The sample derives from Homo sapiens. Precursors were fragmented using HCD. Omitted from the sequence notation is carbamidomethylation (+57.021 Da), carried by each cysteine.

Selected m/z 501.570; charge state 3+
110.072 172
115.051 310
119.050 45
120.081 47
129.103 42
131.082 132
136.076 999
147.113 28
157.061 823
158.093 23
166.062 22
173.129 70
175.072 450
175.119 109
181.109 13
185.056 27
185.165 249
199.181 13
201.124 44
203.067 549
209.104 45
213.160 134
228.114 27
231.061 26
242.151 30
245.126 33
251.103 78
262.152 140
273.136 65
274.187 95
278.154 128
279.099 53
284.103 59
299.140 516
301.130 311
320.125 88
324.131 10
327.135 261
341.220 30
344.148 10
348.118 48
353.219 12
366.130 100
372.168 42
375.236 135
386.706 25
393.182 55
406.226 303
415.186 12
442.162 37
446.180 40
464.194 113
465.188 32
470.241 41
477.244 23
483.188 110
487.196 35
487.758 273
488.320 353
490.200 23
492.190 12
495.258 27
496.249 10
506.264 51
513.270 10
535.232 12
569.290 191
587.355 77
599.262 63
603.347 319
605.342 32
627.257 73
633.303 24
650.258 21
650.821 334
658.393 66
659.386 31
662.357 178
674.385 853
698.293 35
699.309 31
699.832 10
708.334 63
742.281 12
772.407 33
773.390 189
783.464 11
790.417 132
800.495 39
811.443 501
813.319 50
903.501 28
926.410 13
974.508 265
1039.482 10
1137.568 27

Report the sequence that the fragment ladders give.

Precursor m/z = 501.570, charge = 3+, neutral mass = 1501.688 Da.

The y series goes from the C-terminus, and its starting value is water plus a proton (19.018):
y1 175.119: +156.101 = R
y2 262.152: +87.033 = S
y3 375.236: +113.084 = L/I
y4 488.320: +113.084 = L/I
y5 603.347: +115.027 = D
y6 674.385: +71.038 = A
y7 811.443: +137.058 = H
y8 974.508: +163.065 = Y
y9 1137.568: +163.060 = Y
Final y -> MH+: 365.13 = residues left unassigned

The b series goes from the N-terminus, and its starting value is a proton (1.007):
b2 203.067: +202.060 = possibly A + M, or D + S (order not shown)
b3 366.130: +163.063 = Y

What the steps support is (202.060 Da)YYYHADLLSR; they leave the rest open. Any L could be I.

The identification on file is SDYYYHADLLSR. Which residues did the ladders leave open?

Gap 202.060 -> SD (202.059)
Whole peptide: calculated 1501.684 Da, measured 1501.688.

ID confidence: very high, 99%
Interpreted peaks: 110.07 is H immonium; 136.08 is Y immonium; 158.09 is y1-NH3+; 173.13 is int LS-CO; 175.07 is a2+; 175.12 is y1+; 181.11 is int HA-CO; 185.06 is b2-H2O+; 201.12 is int LS; 203.07 is b2+; 209.10 is int HA; 245.13 is y2-NH3+; 251.10 is int DY-CO; 262.15 is y2+; 273.14 is int YH-CO; 279.10 is int DY; 299.14 is int YY-CO; 301.13 is int YH; 324.13 is int HAD; 327.14 is int YY; 348.12 is b3-H2O+; 366.13 is b3+; 372.17 is int YHA; 375.24 is y3+; 406.23 is y7++; 442.16 is int DYY; 464.19 is int YYH; 487.20 is int YHAD; 487.76 is y8++; 488.32 is y4+; 490.20 is int YYY; 535.23 is int YYHA; 569.29 is y9++; 603.35 is y5+; 627.26 is int YYYH; 650.82 is y10++; 674.39 is y6+; 708.33 is y11++; 811.44 is y7+; 974.51 is y8+; 1137.57 is y9+